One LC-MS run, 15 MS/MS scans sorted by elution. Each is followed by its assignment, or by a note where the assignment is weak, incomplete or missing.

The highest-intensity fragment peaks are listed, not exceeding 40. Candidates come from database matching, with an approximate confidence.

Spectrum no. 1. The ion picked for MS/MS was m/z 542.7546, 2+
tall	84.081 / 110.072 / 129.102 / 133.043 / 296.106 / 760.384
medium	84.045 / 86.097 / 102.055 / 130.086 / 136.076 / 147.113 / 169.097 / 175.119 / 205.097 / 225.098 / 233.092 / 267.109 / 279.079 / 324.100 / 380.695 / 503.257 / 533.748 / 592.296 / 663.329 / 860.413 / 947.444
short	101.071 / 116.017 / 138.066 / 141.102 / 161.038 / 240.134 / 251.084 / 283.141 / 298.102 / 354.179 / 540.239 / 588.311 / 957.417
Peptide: HSELDQAER [80%]; alternatively another sequence or form [20%]
Matched peaks: 175.119 (y1); 503.257 (y4); 860.413 (y7); 947.444 (y8); 225.098 (b2); 533.748 (precursor-H2O^2); 84.045 (E-H2O immonium); 86.097 (L/I immonium); 101.071 (Q immonium); 102.055 (E immonium); 110.072 (H immonium)

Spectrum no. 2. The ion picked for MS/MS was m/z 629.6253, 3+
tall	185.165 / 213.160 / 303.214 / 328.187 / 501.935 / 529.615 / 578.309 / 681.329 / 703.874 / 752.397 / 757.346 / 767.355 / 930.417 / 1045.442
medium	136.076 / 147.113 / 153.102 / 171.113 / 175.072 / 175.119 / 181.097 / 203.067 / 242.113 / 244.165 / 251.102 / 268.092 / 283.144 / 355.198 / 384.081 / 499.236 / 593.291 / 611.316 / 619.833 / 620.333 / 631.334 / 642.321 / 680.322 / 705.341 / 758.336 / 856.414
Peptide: QNLQDSDTQVDSSSHPK as its M+1 isotope [85%]; alternatively another sequence or form [15%]
Elemental formula: C75H120N24O33
Monoisotopic mass: 1884.8450 Da
Protein's organism: Giardia intestinalis
Matched peaks: 147.113 (y1); 244.165 (y2); 642.321 (y6); 757.346 (y7); 856.414 (y8)

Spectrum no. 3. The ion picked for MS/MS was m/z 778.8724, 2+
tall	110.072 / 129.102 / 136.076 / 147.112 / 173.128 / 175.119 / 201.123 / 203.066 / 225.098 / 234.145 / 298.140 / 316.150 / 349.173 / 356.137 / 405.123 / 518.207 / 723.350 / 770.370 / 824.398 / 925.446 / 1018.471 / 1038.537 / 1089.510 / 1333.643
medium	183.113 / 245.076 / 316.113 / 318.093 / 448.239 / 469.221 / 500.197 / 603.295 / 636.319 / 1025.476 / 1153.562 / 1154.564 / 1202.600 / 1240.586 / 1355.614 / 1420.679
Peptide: LSDSDLTTSSTVDSK as its M+1 isotope [99%]
Elemental formula: C62H106N16O30
Monoisotopic mass: 1554.7261 Da
Protein's organism: Giardia intestinalis
Matched peaks: 147.112 (y1); 234.145 (y2); 349.173 (y3); 448.239 (y4); 636.319 (y6); 723.350 (y7); 824.398 (y8); 925.446 (y9); 1038.537 (y10); 1153.562 (y11); 1240.586 (y12); 1355.614 (y13); 201.123 (b2); 316.150 (b3); 518.207 (b5); 129.102 (y1-H2O); 183.113 (b2-H2O); 298.140 (b3-H2O); 500.197 (b5-H2O); 173.128 (a2); 203.066 (int SD); 318.093 (int DSD); 405.123 (int SDSD); 1154.564 (y11 13C)

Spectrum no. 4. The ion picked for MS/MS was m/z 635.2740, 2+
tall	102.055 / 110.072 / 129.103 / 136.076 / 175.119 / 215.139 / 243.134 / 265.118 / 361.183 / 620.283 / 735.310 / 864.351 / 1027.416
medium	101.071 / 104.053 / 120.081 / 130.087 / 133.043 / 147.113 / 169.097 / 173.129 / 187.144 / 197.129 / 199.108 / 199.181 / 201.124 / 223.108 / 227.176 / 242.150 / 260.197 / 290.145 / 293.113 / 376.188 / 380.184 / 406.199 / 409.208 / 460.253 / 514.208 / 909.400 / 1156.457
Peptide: LEYEDC(cam)VADR [99%]
Elemental formula: C52H80N14O21S
Monoisotopic mass: 1268.5343 Da
Protein's organism: Giardia intestinalis
Matched peaks: 175.119 (y1); 290.145 (y2); 361.183 (y3); 460.253 (y4); 620.283 (y5); 735.310 (y6); 864.351 (y7); 1027.416 (y8); 514.208 (y8^2); 1156.457 (y9); 243.134 (b2); 406.199 (b3); 215.139 (a2); 265.118 (int EY-CO); 293.113 (int EY); 102.055 (E immonium); 133.043 (C(cam) immonium); 136.076 (Y immonium)

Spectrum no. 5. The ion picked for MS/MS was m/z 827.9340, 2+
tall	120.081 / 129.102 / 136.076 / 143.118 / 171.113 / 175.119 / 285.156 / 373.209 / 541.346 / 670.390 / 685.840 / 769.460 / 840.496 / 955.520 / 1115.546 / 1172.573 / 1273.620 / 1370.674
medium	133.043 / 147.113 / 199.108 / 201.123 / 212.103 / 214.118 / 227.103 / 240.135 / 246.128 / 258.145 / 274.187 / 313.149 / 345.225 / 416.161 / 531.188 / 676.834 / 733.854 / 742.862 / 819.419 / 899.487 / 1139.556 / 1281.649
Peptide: KSWLDSHGGVLTPEK as its M+1 isotope [55%]; alternatively another sequence or form [45%]
Matched peaks: 147.113 (y1); 373.209 (y3); 1139.556 (y11); 1281.649 (b12); 129.102 (y1-H2O); 258.145 (y2-H2O); 199.108 (b2-NH3)

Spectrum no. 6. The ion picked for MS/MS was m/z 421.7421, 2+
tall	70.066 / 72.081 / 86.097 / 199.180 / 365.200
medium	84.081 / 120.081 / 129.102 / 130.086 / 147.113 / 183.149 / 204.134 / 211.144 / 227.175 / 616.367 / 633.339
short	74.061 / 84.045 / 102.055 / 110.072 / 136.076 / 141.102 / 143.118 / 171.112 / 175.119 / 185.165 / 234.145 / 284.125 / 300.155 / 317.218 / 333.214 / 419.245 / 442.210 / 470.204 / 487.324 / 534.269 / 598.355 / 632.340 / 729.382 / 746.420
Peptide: LPADWIK [80%]; alternatively another sequence or form [20%]
Matched peaks: 147.113 (y1); 632.340 (y5); 365.200 (y6^2); 211.144 (b2); 129.102 (y1-H2O); 130.086 (y1-NH3); 183.149 (a2); 284.125 (int PAD); 470.204 (int PADW); 70.066 (P immonium); 84.081 (K-NH3 immonium); 86.097 (L/I immonium)

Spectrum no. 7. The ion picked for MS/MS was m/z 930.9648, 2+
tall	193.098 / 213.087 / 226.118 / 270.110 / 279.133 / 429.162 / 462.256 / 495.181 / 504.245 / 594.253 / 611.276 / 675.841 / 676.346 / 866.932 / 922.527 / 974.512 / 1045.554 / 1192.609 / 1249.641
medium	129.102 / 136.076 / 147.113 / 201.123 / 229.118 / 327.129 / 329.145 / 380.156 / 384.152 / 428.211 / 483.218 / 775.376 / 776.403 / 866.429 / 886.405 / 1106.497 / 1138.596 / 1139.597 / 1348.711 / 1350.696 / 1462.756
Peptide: IANEISSQIEPTMNANK as its M+1 isotope [60%]; alternatively another sequence or form [40%]
Matched peaks: 147.113 (y1); 775.376 (y7); 428.211 (b4); 129.102 (y1-H2O); 886.405 (y8-H2O)

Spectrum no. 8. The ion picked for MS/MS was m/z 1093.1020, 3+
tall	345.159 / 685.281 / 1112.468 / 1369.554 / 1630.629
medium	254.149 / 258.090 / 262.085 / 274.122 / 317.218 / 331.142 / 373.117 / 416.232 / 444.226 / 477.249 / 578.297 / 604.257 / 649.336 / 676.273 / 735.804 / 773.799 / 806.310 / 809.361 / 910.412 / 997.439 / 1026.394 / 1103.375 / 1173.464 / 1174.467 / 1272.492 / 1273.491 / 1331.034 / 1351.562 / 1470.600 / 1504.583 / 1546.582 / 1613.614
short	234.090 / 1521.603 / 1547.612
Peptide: LC(cam)AVC(cam)SDGYFSDNGVC(cam)TPC(cam)DSTC(cam)ATC(cam)VAK as its M+2 isotope [99%]
Elemental formula: C130H203N37O50S6
Monoisotopic mass: 3274.2804 Da
Matched peaks: 317.218 (y3); 477.249 (y4); 578.297 (y5); 649.336 (y6); 809.361 (y7); 910.412 (y8); 997.439 (y9); 1112.468 (y10); 1272.492 (y11); 1369.554 (y12); 685.281 (y12^2); 1470.600 (y13); 735.804 (y13^2); 1630.629 (y14); 274.122 (b2); 345.159 (b3); 444.226 (b4); 604.257 (b5); 806.310 (b7); 1026.394 (b9); 1173.464 (b10); 1546.582 (b14); 676.273 (y12-H2O^2); 1613.614 (y14-NH3); 416.232 (a4); 234.090 (int C(cam)T-CO); 258.090 (int PC(cam)); 262.085 (int C(cam)T); 331.142 (int C(cam)AV); 373.117 (int PC(cam)D); 1174.467 (b10 13C); 1273.491 (y11 13C)

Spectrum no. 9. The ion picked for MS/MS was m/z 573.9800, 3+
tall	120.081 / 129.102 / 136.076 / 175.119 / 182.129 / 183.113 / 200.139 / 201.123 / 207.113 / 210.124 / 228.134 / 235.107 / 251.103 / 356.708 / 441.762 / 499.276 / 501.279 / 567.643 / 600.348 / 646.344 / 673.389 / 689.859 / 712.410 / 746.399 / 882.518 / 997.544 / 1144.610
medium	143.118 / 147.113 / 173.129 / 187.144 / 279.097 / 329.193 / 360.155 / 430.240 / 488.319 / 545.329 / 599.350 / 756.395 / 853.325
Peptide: QVISFFDGLHSTLVR as its M+1 isotope [99%]
Elemental formula: C79H123N21O22
Monoisotopic mass: 1717.9152 Da
Protein's organism: Giardia intestinalis
Matched peaks: 175.119 (y1); 488.319 (y4); 712.410 (y6); 356.708 (y6^2); 882.518 (y8); 441.762 (y8^2); 997.544 (y9); 499.276 (y9^2); 1144.610 (y10); 646.344 (y11^2); 689.859 (y12^2); 746.399 (y13^2); 228.134 (b2); 210.124 (b2-H2O); 200.139 (a2); 567.643 (precursor-H2O^3); 173.129 (int IS-CO); 183.113 (int IS-H2O); 201.123 (int IS); 207.113 (int SF-CO); 235.107 (int SF); 120.081 (F immonium)

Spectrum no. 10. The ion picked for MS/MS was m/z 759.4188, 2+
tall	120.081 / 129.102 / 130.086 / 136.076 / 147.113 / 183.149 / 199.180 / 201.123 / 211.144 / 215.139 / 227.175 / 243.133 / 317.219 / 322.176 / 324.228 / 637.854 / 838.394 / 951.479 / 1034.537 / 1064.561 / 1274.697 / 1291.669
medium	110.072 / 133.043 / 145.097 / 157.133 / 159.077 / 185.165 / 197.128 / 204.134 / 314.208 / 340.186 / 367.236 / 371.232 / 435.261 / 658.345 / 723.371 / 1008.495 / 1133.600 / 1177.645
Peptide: ELPLLLDNYEAVK as its M+1 isotope [99%]
Elemental formula: C70H113N15O22
Monoisotopic mass: 1515.8185 Da
Protein's organism: Giardia intestinalis
Matched peaks: 147.113 (y1); 317.219 (y3); 723.371 (y6); 838.394 (y7); 951.479 (y8); 1064.561 (y9); 1177.645 (y10); 1274.697 (y11); 637.854 (y11^2); 243.133 (b2); 340.186 (b3); 129.102 (y1-H2O); 130.086 (y1-NH3); 322.176 (b3-H2O); 435.261 (b4-H2O); 215.139 (a2); 183.149 (int LP-CO); 199.180 (int LL-CO); 211.144 (int LP); 227.175 (int LL); 324.228 (int LPL); 136.076 (Y immonium)

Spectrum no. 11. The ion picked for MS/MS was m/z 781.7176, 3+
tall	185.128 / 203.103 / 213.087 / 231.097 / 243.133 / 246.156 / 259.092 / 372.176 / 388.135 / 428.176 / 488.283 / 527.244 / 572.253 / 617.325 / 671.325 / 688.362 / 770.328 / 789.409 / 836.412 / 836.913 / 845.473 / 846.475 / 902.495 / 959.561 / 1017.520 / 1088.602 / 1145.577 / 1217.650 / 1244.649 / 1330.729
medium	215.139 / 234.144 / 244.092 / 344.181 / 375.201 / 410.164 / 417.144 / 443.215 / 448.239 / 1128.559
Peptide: ALEEEVPDSQVQDLTAELEAR as its M+1 isotope [99%]
Elemental formula: C98H160N26O40
Monoisotopic mass: 2341.1285 Da
Protein's organism: Giardia intestinalis
Matched peaks: 246.156 (y2); 375.201 (y3); 488.283 (y4); 617.325 (y5); 688.362 (y6); 789.409 (y7); 902.495 (y8); 1017.520 (y9); 1145.577 (y10); 1244.649 (y11); 836.412 (y15^2); 185.128 (b2); 443.215 (b4); 572.253 (b5); 671.325 (b6); 1128.559 (y10-NH3); 213.087 (int PD); 215.139 (int LT); 231.097 (int EE-CO); 243.133 (int LE); 244.092 (int QD); 259.092 (int EE); 372.176 (int LEE); 388.135 (int EEE); 428.176 (int PDSQ); 527.244 (int PDSQV); 836.913 (y15^2 13C)

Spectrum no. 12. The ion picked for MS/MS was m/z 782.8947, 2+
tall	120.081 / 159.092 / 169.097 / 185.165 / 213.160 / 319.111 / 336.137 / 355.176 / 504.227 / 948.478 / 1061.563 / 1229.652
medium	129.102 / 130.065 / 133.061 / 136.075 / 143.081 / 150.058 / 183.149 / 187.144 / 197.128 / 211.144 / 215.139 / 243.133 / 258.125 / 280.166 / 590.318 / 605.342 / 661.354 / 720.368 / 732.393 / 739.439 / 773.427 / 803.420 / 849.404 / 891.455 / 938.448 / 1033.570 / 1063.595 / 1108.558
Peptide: VLEDPLSHGIPAWM [99%]
Elemental formula: C72H109N17O20S
Monoisotopic mass: 1563.7755 Da
Protein's organism: Giardia intestinalis
Matched peaks: 150.058 (y1); 336.137 (y2); 504.227 (y4); 1108.558 (y10); 213.160 (b2); 891.455 (b8); 948.478 (b9); 1061.563 (b10); 1229.652 (b12); 185.165 (a2); 1033.570 (a10); 169.097 (int PA); 183.149 (int PL-CO); 211.144 (int PL); 215.139 (int LE-CO); 243.133 (int LE); 258.125 (int AW); 355.176 (int PAW); 605.342 (int PLSHGI); 159.092 (W immonium)

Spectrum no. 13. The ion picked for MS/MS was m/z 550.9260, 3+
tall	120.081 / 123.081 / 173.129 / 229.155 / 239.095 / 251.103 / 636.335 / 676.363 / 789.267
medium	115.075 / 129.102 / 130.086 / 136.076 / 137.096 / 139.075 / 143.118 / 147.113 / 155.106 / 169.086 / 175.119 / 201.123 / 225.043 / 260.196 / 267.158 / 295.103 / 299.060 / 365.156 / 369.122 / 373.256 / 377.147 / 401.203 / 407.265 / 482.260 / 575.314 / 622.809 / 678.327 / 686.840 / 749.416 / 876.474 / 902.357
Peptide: DYQSTGDLINDFLK, carrying a sodium ion in place of a proton (+21.982 Da) at an undetermined site [90%]
Protein's organism: Giardia intestinalis
Matched peaks: 147.113 (y1); 260.196 (y2); 407.265 (y3); 636.335 (y5); 749.416 (y6); 622.809 (y11^2); 686.840 (y12^2); 789.267 (b7); 902.357 (b8); 129.102 (y1-H2O); 130.086 (y1-NH3); 678.327 (y12-NH3^2); 251.103 (a2); 377.147 (int NDF); 120.081 (F immonium); 136.076 (Y immonium)

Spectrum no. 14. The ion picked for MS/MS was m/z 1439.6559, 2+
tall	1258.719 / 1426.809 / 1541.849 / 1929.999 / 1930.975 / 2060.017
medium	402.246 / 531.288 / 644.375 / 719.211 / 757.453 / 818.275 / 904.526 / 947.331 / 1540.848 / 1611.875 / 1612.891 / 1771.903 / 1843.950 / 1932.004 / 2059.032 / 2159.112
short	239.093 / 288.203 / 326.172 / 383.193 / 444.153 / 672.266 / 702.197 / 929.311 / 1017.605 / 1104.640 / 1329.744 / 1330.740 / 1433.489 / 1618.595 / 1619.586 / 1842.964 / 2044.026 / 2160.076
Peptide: DC(cam)C(cam)GPEVESAC(cam)ANPAPGSIFLLENLR as its M+2 isotope [99%]
Elemental formula: C120H190N34O42S3
Monoisotopic mass: 2875.2939 Da
Protein's organism: Giardia intestinalis
Matched peaks: 288.203 (y2); 402.246 (y3); 531.288 (y4); 644.375 (y5); 757.453 (y6); 904.526 (y7); 1017.605 (y8); 1104.640 (y9); 1258.719 (y11); 1329.744 (y12); 1426.809 (y13); 1540.848 (y14); 1611.875 (y15); 1771.903 (y16); 1842.964 (y17); 1929.999 (y18); 2059.032 (y19); 719.211 (b6); 818.275 (b7); 947.331 (b8); 1618.595 (b15); 929.311 (b8-H2O); 1433.489 (b13-NH3); 326.172 (int PEV); 383.193 (int GPEV); 444.153 (int C(cam)GPE); 1330.740 (y12 13C); 1541.849 (y14 13C); 1612.891 (y15 13C); 1619.586 (b15 13C)

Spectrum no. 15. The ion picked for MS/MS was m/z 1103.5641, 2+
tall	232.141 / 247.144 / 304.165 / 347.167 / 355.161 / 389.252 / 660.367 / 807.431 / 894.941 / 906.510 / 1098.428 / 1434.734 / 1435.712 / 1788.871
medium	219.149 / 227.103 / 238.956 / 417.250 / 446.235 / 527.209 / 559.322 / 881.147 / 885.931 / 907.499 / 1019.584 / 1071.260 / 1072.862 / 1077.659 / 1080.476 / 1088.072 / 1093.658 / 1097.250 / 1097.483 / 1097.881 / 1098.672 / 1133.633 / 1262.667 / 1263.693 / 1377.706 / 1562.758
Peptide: VFGLPEQGDENLVFTLVDGR as its M+1 isotope [99%]
Elemental formula: C99H153N25O32
Monoisotopic mass: 2204.1113 Da
Protein's organism: Giardia intestinalis
Matched peaks: 232.141 (y2); 347.167 (y3); 446.235 (y4); 559.322 (y5); 660.367 (y6); 807.431 (y7); 906.510 (y8); 1019.584 (y9); 1133.633 (y10); 1262.667 (y11); 1377.706 (y12); 1434.734 (y13); 1562.758 (y14); 1788.871 (y16); 894.941 (y16^2); 247.144 (b2); 304.165 (b3); 417.250 (b4); 885.931 (y16-H2O^2); 219.149 (a2); 389.252 (a4); 227.103 (int PE); 355.161 (int PEQ); 527.209 (int PEQGD)

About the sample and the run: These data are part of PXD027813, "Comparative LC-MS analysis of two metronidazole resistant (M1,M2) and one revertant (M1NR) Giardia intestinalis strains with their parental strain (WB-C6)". The sample under study is from Giardia lamblia ATCC 50803. Trophozoites grown to 80% confluence in TYI-S-33, PBS-washed pellets lysed in octyl glucopyranoside/6 M urea, reduced, alkylated, on-filter trypsin digest; label-free 150 min C18 reversed-phase gradient on Q Exactive Plus Orbitrap. Conditions of this sample: material: trophozoite cells; medium: TYI-S-33; strain: WB-C6; genotype: parental, metronidazole sensitive. Digestion was done with trypsin. These are HCD spectra acquired on Q Exactive Plus.